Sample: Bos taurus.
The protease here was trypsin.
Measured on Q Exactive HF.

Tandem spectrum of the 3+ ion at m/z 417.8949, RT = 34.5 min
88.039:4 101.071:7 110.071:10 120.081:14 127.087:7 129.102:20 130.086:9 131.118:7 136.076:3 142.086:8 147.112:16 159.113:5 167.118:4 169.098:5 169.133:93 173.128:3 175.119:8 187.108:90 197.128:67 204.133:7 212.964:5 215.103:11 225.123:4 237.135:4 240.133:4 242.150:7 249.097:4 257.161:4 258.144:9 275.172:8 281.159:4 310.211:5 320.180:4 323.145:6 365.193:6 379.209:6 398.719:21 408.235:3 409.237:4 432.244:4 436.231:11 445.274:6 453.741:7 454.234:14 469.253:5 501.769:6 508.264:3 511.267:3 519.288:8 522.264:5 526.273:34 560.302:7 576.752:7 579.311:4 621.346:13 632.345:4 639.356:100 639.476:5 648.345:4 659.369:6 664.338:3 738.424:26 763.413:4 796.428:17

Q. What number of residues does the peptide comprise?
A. It contains 11 residues.

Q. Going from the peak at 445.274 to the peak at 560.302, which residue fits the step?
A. The observed gap, 115.028, agrees with the residue mass of aspartate (D), 115.027.

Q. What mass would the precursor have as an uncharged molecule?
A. 1250.663 Da. Working: subtract the proton mass 1.00728 from the m/z, then multiply by 3.

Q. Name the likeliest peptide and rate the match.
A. DVLQHVDAVQK (99%)

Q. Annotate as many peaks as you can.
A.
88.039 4 a1
101.071 7 immonium Q
110.071 10 immonium H
120.081 14 unassigned
127.087 7 unassigned
129.102 20 y1-H2O
130.086 9 y1-NH3
131.118 7 unassigned
136.076 3 unassigned
142.086 8 unassigned
147.112 16 y1
159.113 5 unassigned
167.118 4 unassigned
169.098 5 unassigned
169.133 93 unassigned
173.128 3 unassigned
175.119 8 unassigned
187.108 90 a2
197.128 67 unassigned
204.133 7 unassigned
212.964 5 unassigned
215.103 11 b2
225.123 4 unassigned
237.135 4 unassigned
240.133 4 unassigned
242.150 7 unassigned
249.097 4 unassigned
257.161 4 y2-H2O
258.144 9 y2-NH3
275.172 8 y2
281.159 4 unassigned
310.211 5 unassigned
320.180 4 unassigned
323.145 6 unassigned
365.193 6 internal-QHV
379.209 6 internal-LQH
398.719 21 y7 2+
408.235 3 unassigned
409.237 4 unassigned
432.244 4 unassigned
436.231 11 unassigned
445.274 6 y4
453.741 7 y8-H2O 2+
454.234 14 y8-NH3 2+
469.253 5 unassigned
501.769 6 unassigned
508.264 3 unassigned
511.267 3 unassigned
519.288 8 y9 2+
522.264 5 unassigned
526.273 34 unassigned
560.302 7 y5
576.752 7 unassigned
579.311 4 unassigned
621.346 13 unassigned
632.345 4 unassigned
639.356 100 unassigned
639.476 5 unassigned
648.345 4 unassigned
659.369 6 y6
664.338 3 unassigned
738.424 26 unassigned
763.413 4 unassigned
796.428 17 y7

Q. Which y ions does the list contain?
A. y1, y2, y4, y5, y6, y7 and y9.

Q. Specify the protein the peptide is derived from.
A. Monoglyceride lipase (MGLL, A0ABI0P1Y8), residues 109 to 119.

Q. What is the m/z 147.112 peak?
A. The ion observed at m/z 147.112 is y1. It represents the last residue (K), charge 1+.

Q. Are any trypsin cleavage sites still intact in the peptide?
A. None were missed.